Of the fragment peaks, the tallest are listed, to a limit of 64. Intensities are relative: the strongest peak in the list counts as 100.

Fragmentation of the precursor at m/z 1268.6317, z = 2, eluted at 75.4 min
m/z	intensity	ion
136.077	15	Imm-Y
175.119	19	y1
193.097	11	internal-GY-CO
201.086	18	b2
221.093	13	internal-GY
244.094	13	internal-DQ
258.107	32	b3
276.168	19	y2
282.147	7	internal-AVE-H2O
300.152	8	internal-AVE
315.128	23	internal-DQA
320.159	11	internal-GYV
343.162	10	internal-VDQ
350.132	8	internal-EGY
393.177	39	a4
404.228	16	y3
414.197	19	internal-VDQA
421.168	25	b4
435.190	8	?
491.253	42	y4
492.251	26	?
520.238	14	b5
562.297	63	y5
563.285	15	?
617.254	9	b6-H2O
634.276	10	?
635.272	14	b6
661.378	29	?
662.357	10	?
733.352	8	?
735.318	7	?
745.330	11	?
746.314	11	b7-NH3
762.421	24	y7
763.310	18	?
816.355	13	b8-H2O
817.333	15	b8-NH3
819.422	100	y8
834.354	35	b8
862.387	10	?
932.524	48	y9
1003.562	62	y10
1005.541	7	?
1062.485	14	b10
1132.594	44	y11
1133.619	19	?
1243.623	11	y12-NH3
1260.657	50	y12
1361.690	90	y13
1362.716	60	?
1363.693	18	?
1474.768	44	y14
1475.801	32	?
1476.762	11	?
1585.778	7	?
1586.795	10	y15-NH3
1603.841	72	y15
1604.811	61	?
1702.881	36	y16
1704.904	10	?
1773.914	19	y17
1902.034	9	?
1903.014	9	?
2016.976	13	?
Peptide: AEGYVDQAVELTQEALGTVASQTR
How sure: 99%
Modified residues: none
Chemical formula: C107H174N30O41
Calculated monoisotopic mass: 2535.2453 Da
Precursor mass error: +1.4 ppm
Cleavages seen: 21 of 23
From protein: Heparin-binding hemagglutinin (hbhA, P9WIP9)
Protein's organism: Mycobacterium tuberculosis
Observed mass: 2535.249 Da

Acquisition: The sample is from Mycobacterium tuberculosis. Proteogenomic and multi-omics characterisation of Mycobacterium tuberculosis strain RUS_B0, a representative of the Beijing B0/W148 cluster, compared with reference strain H37Rv. Label-free proteomics of cultured cells was combined with genome and RNA-seq data to find expression differences, correct gene start sites and identify new genes; the H37Rv proteome came from a separate dataset. Sample conditions: material: cells; medium: Middlebrook 7H9 with OADC; extract: whole-cell lysate, in-gel trypsin digest. enzyme=trypsin. Spectra from Q Exactive.